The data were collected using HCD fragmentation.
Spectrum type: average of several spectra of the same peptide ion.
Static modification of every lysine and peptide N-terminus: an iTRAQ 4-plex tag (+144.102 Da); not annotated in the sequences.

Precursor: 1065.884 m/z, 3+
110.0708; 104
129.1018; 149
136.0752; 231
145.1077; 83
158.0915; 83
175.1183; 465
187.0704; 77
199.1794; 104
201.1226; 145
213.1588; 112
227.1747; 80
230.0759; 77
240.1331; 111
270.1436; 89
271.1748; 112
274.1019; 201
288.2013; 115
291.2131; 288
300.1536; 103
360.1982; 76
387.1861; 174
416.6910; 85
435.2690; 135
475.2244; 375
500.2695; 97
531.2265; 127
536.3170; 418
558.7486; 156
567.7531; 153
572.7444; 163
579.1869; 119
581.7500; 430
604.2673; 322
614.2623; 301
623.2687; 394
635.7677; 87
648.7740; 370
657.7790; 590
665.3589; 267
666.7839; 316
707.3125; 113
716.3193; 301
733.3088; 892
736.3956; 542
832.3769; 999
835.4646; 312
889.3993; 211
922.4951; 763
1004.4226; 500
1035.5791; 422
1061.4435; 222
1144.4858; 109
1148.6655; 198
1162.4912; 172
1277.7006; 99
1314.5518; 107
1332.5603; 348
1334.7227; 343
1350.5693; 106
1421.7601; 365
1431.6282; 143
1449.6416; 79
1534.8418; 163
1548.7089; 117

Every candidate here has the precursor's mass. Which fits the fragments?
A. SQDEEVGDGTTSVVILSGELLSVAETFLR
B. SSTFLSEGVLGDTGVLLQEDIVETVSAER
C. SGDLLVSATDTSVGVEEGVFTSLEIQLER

Option A.

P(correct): 0.99
Annotated peaks: b6 = 832.3769 | b5 = 733.3088 | y8 = 922.4951 | y6 = 736.3956 | b8 = 1004.4226 | y1 = 175.1183 | y9 = 1035.5791 | y4 = 536.3170 | b3 = 475.2244 | y13 = 1421.7601 | b12-H2O = 1332.5603 | y12 = 1334.7227 | b4 = 604.2673 | y7 = 835.4646 | y5 = 665.3589 | b9 = 1061.4435 | b7 = 889.3993 | internal-DGT = 274.1019 | y10 = 1148.6655 | internal-LSGE = 387.1861 | b10 = 1162.4912 | y14 = 1534.8418 | internal-LS = 201.1226 | b13-H2O = 1431.6282 | y3 = 435.2690 | b14 = 1548.7089 | y2 = 288.2013 | y2-NH3 = 271.1748 | internal-VI = 213.1588 | b10-H2O = 1144.4858 | b12 = 1350.5693 | internal-IL-CO = 199.1794 | internal-GEL = 300.1536 | y11 = 1277.7006 | whole tag = 145.1077 | y1-NH3 = 158.0915 | internal-IL = 227.1747 | b13 = 1449.6416 | internal-GE = 187.0704 | internal-GDG = 230.0759 | b2 = 360.1982